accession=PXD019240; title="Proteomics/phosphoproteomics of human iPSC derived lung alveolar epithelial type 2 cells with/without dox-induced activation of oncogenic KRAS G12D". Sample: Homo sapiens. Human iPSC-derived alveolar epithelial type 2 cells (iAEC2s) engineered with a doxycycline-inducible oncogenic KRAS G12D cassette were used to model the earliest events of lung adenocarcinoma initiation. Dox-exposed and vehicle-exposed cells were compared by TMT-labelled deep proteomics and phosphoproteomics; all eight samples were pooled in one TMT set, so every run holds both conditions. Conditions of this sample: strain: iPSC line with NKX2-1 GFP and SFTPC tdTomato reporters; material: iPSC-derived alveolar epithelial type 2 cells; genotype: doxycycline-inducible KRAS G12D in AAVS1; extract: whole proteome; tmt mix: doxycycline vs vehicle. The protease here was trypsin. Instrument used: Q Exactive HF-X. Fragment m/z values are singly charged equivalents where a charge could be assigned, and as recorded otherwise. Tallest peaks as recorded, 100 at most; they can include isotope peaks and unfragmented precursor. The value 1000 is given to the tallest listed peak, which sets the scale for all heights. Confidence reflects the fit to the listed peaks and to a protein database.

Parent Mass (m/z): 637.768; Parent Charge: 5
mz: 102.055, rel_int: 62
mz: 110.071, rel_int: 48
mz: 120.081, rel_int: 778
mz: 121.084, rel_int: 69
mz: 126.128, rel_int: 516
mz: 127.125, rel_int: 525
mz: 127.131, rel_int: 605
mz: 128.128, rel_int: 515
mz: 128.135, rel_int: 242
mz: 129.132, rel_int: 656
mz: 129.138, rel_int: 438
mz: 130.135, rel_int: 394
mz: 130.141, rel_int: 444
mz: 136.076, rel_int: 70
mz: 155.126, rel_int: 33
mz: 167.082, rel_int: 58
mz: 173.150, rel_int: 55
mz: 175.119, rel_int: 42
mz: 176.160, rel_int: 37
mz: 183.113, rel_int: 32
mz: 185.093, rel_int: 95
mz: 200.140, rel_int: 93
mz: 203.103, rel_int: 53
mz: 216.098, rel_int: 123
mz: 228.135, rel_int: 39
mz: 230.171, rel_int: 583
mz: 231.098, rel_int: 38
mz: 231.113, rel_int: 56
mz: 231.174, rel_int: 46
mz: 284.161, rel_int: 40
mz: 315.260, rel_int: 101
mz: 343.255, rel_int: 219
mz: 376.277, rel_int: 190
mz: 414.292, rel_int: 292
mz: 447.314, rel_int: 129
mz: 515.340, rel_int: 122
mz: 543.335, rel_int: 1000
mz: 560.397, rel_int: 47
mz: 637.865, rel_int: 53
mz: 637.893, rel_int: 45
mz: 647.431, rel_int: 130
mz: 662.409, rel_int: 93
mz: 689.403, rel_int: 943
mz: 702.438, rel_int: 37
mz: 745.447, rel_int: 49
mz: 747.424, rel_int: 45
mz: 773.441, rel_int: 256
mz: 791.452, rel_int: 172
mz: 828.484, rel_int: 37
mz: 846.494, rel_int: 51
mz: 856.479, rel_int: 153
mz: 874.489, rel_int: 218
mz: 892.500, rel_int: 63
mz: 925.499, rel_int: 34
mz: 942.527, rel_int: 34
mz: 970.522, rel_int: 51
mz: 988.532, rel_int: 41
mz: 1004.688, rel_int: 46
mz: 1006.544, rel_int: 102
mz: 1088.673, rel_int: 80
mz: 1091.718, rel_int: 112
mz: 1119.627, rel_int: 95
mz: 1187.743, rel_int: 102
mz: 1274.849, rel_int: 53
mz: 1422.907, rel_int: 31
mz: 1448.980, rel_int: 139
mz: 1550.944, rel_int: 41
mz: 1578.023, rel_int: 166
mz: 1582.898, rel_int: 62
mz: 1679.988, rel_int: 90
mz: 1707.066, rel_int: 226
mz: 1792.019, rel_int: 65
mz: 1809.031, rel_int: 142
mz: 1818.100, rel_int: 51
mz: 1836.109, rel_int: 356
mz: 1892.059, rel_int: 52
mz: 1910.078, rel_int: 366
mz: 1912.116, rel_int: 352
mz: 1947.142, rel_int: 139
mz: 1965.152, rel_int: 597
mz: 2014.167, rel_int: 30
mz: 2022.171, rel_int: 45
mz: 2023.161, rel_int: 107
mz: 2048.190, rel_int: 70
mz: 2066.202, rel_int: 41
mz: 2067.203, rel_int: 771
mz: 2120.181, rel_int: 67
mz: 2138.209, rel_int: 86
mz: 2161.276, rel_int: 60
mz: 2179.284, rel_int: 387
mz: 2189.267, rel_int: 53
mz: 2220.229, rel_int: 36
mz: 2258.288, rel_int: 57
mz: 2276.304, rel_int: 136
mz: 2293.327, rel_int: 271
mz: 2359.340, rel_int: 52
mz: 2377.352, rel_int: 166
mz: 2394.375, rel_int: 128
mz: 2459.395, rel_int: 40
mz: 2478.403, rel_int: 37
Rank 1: [TMT6plex]-IAEFTTNLTEEEEK[TMT6plex]SK[TMT6plex]SLAK[TMT6plex]
Estimated probability: 99%
Formula: C130[13C]16H242N28[15N]4O45 | Bond coverage: 18 of 19 | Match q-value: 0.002 | Species: Homo sapiens | Measured neutral mass: 3183.804 Da
Peak assignments:
immonium E: 102.06
immonium F: 120.08
immonium F M+1: 121.08
tag reporter: 126.13
tag reporter: 127.13
tag reporter: 127.13
tag reporter: 128.13
tag reporter: 128.14
tag reporter: 129.13
tag reporter: 129.14
tag reporter: 130.14
tag reporter: 130.14
internal-TT-H2O: 185.09
internal-NL-CO: 200.14
internal-TT: 203.10
internal-TN: 216.10
internal-NL: 228.14
whole tag: 230.17
internal-TE: 231.10
whole tag M+1: 231.17
a1: 315.26
b1: 343.26
y1: 376.28
b2: 414.29
y2: 447.31
a3: 515.34
b3: 543.34
y3: 560.40
y4: 647.43
y12+++: 689.40
b5-H2O: 773.44
b5: 791.45
b6-H2O: 874.49
b6: 892.50
b7-H2O: 988.53
y5: 1004.69
b7: 1006.54
y6: 1091.72
b8: 1119.63
y7: 1448.98
y8: 1578.02
y9: 1707.07
y10-H2O: 1818.10
y10: 1836.11
y11-H2O: 1947.14
y11: 1965.15
y12-H2O: 2048.19
y12: 2066.20
y13-H2O: 2161.28
y13: 2179.28
y14-NH3: 2276.30
y14: 2293.33
y15-NH3: 2377.35
y15: 2394.38
y16-NH3: 2478.40